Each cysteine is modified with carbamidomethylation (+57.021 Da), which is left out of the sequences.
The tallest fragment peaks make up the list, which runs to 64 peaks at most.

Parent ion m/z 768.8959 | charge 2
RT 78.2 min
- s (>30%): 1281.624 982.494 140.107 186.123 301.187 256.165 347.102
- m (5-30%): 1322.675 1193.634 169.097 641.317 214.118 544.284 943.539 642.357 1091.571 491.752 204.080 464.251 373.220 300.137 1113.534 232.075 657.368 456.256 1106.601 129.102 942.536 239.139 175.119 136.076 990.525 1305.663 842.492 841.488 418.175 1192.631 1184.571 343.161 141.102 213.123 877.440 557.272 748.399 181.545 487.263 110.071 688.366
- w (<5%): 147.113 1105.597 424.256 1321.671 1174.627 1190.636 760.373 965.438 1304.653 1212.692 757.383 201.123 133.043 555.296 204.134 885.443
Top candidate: AK(prop)PAMPQDSVPSPR
Confidence: high, 90%
Mods: propionylation on K2 | Formula: C66H109N19O21S | Calculated mass: 1535.7766 Da | Precursor mass error: +0.4 ppm | Backbone bonds with an ion: 9 of 13 | Protein: ATP-citrate synthase (ACLY, P53396) | Organism: Homo sapiens | Precursor neutral mass: 1535.777 Da
Interpreted peaks: 1281.624: y12 | 982.494: y9 | 256.165: b2 | 641.317: y12^2 | 642.357: y6 | 491.752: y9^2 | 300.137: int PAM | 1113.534: y10 | 456.256: y4 | 239.139: b2-NH3 | 175.119: y1 | 1184.571: y11 | 557.272: y10^2 | 424.256: b4 | 965.438: b9-NH3 | 757.383: y7 | 555.296: b5 | 885.443: y8

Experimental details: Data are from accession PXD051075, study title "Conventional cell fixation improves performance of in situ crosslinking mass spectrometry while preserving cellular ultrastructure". Species in the dataset: Escherichia coli and Homo sapiens. Conditions of this sample: strain: A549; material: cells; treatment: 4% formaldehyde fixation; dose: 1 mM labeling reagent; time: 30 min labeling; medium: Ham's F-12K with 10% FBS. The proteins were cleaved with trypsin. Run on Orbitrap Eclipse, fragmented with HCD.